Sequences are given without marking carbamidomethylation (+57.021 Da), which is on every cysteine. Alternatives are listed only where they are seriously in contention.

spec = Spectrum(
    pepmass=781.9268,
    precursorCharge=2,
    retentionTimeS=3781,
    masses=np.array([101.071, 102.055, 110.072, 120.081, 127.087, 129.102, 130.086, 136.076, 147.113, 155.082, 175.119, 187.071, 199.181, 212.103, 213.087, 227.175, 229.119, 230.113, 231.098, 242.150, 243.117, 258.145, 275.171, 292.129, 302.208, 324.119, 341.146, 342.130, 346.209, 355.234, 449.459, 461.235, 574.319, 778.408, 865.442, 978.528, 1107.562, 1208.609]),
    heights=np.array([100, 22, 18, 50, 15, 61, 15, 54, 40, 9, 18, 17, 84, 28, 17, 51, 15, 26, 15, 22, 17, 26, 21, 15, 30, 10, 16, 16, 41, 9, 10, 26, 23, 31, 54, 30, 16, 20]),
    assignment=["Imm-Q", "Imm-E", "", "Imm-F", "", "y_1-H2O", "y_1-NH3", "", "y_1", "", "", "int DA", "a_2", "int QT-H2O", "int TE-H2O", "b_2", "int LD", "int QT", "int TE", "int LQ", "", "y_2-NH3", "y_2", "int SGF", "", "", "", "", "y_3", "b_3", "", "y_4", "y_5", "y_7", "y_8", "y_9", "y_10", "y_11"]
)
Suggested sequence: LLQTELSGFLDAQK [99%]
Modifications: none
Formula: C70H115N17O23
Share of listed intensity explained: 80%
Organism: Equus caballus
Observed mass: 1561.839 Da

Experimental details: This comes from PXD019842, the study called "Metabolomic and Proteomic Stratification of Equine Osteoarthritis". The biological source of the sample is Equus caballus. Proteins were digested with trypsin. The data come from Q Exactive.